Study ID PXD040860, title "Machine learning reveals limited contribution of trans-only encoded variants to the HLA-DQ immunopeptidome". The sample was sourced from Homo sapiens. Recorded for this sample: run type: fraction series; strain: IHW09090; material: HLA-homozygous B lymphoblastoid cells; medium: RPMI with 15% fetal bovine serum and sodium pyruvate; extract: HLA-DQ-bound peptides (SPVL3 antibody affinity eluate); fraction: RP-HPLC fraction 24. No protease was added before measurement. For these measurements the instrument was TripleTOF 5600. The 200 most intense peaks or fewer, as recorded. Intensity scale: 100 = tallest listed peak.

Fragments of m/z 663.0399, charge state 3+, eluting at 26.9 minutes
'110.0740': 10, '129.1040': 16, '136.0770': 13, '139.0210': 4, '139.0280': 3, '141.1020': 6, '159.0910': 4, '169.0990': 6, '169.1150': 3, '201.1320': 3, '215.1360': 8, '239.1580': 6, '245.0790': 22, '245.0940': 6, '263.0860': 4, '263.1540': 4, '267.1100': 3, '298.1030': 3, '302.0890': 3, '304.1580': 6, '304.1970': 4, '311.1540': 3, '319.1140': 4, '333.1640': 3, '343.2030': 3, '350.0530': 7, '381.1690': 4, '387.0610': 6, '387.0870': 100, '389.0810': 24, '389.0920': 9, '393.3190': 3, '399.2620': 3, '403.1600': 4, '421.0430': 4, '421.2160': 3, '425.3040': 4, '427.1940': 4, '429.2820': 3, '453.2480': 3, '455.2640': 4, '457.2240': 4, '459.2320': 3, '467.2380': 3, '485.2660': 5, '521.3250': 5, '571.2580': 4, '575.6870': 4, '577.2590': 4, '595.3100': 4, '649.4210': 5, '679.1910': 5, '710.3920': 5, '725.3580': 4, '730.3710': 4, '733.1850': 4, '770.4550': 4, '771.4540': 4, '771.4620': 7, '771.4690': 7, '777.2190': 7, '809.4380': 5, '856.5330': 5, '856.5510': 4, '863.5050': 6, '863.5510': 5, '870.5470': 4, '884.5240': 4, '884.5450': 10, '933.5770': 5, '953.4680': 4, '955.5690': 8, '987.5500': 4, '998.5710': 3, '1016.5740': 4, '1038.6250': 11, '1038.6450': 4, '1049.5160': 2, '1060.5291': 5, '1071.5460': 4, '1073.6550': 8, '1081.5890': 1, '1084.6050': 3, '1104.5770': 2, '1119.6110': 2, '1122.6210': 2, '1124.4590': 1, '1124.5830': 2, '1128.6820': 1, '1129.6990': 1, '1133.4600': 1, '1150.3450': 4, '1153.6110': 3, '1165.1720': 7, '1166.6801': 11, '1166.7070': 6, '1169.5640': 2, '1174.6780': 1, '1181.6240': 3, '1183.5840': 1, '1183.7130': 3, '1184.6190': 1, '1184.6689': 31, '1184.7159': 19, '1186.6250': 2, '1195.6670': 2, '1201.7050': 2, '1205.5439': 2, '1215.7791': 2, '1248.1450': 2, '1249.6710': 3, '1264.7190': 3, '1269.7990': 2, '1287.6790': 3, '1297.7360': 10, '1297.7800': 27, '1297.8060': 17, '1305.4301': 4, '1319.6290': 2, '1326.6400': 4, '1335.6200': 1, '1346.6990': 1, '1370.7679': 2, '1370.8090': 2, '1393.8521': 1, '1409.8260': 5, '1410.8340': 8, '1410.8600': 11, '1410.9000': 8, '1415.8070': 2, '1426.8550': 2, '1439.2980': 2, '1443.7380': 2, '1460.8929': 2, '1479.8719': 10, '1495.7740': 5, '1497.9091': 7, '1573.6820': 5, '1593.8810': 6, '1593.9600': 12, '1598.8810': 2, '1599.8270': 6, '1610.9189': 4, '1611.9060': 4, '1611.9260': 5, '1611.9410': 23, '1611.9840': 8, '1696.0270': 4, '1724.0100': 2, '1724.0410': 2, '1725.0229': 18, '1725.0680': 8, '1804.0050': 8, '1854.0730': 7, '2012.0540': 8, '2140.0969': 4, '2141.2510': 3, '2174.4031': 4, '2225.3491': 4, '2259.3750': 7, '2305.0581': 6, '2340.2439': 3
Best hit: APPVRHLIATQLLSNLED
Est. probability: 0.99
Competing matches: none found
Mods: none | Error: +4.0 ppm | Backbone bonds with an ion: 12 of 17 | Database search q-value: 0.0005 | Organism: Homo sapiens | Precursor neutral mass: 1986.098 Da
Annotated peaks: y2 +ED 263.0860, b2 +AP 169.0990, b5 +PVR 521.3250, b7 +HL 771.4620, b8 +I 884.5450, b9 +A 955.5690, b11 +TQ 1184.6689, b12 +L 1297.7800, b13 +L 1410.8600, b14 +S 1497.9091, b15 +N 1611.9260, b16 +L 1725.0229, b17 +E 1854.0730, y2-H2O 245.0790, b10-H2O 1038.6250, b11-H2O 1166.6801, b13-NH3 1393.8521, b14-H2O 1479.8719, a2 141.1020, a8 856.5510, internal LIAT 399.2620, imm H 110.0740